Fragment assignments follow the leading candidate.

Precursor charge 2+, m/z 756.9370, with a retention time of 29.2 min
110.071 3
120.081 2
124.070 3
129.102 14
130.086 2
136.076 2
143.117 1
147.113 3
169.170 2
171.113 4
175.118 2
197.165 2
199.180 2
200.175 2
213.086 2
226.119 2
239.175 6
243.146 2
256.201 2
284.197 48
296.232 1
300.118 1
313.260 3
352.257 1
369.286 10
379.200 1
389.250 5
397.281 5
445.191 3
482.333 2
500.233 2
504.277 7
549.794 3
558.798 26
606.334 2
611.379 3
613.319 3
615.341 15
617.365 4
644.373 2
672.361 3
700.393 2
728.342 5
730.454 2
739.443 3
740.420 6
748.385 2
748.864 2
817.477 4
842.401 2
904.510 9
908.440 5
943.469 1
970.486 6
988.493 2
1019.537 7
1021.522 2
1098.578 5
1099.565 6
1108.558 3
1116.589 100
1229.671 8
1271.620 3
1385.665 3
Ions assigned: y1-H2O 129.102, y1-NH3 130.086, a2 143.117, y1 147.113, b2 171.113, internal PD 213.086, internal NK 243.146, a3 256.201, b3 284.197, internal PDS 300.118, a4 369.286, y3 389.250, b4 397.281, internal PDSSL 500.233, y4 504.277, y10-H2O²⁺ 549.794, y10²⁺ 558.798, y11-H2O²⁺ 606.334, internal PDSSLI 613.319, y11²⁺ 615.341, y5 617.365, y13²⁺ 700.393, y7 817.477, y8 904.510, y9 1019.537, y10-H2O 1098.578, y10-NH3 1099.565, y10 1116.589, y11 1229.671
Interpretation: LGILPDSSLIDNKK
Estimated confidence: firm
Could also be: nothing close
PTMs: none
Formula: C67H117N17O22
Theoretical neutral mass: 1511.8559 Da
Bond coverage: 11 of 13
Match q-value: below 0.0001
Order not shown by the fragments: S8-L9, N12-K13

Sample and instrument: Sample origin: Akkermansia muciniphila ATCC BAA-835. Sample conditions: strain: MucT (ATCC BAA-835); material: cells; medium: basal medium; treatment: vehicle control; time: 21 h. Proteins were digested with trypsin. The spectra come from Orbitrap Exploris 480, and fragmentation was by HCD.